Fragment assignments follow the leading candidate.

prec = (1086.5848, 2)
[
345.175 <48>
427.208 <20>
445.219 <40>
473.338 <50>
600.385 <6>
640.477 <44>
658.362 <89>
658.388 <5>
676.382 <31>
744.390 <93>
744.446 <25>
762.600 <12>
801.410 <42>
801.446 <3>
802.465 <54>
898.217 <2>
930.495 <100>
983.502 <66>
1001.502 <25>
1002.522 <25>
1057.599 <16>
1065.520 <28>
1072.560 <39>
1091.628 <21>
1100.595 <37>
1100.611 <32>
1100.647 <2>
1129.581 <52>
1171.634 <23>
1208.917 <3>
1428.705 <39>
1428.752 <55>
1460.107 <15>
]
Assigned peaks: 345.175 internal LSGS, 600.385 y5, 744.390 b8, 744.446 y7, 801.410 b9, 801.446 y8, 930.495 y9, 983.502 b11-18, 1072.560 b12, 1100.611 y11, 1129.581 b13, 1171.634 y12, 1428.752 b16
Sequences that fit: {"(+57.02)-AGSATVLSGSIAGLEGGSQLALR": "30%", "something else": "70%"}
Precursor neutral mass: 2171.155 Da

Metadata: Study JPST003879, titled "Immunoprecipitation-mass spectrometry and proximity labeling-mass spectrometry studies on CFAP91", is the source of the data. Species of origin: Mus musculus. Protein digestion was performed with trypsin.